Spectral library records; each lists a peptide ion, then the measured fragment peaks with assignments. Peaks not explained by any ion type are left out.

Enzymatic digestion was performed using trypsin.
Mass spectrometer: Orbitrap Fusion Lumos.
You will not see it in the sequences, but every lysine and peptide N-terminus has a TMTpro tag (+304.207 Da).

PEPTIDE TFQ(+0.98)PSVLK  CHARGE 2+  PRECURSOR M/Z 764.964
[
305.214 : 22 cleaved tag
406.263 : 35 b1
451.320 : 63 y1
553.331 : 28 b2
564.404 : 37 y2
654.381 : 13 a3
663.472 : 11 y3
682.372 : 96 b3
847.557 : 100 y5
866.459 : 18 b5
965.524 : 18 b6
976.598 : 10 y6
1078.617 : 20 b7
1123.659 : 20 y7
]
Assignment confidence: 99%

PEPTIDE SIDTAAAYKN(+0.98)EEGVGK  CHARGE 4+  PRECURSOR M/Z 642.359
[
136.075 : 18 immonium Y
305.215 : 22 cleaved tag
392.247 : 11 b1
451.320 : 25 y1
505.331 : 14 b2
508.340 : 100 y2
548.334 : 10 int KN(+0.98)
607.406 : 9 y3
620.358 : 26 b3
664.432 : 28 y4
667.412 : 11 int AYK
677.376 : 9 int KN(+0.98)E
703.396 : 33 b4-H2O
711.399 : 10 int YKN(+0.98)
721.403 : 38 b4
765.447 : 9 b9++
765.945 : 10 b9++ M+1
792.440 : 26 b5
816.965 : 16 y9++
822.957 : 11 b10++
840.448 : 7 int YKN(+0.98)E
863.479 : 21 b6
887.990 : 12 y11++
934.519 : 22 b7
980.516 : 12 b13++
]
Assignment confidence: 98%

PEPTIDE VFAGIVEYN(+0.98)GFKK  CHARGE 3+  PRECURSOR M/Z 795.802
[
305.214 : 32 cleaved tag
376.289 : 23 a1
404.282 : 88 b1
442.315 : 9 y2++
451.319 : 43 y1
515.846 : 8 y3++
544.359 : 100 y4++
551.351 : 28 b2
601.872 : 25 y5++
622.389 : 33 b3
679.407 : 43 b4
683.403 : 14 y6++
683.907 : 17 y6++ M+1
792.492 : 47 b5
797.458 : 10 y8++
891.565 : 24 b6
1020.610 : 26 b7
1087.715 : 21 y4
1202.734 : 22 y5
1298.696 : 22 b9
1365.802 : 17 y6
]
Assignment confidence: 99%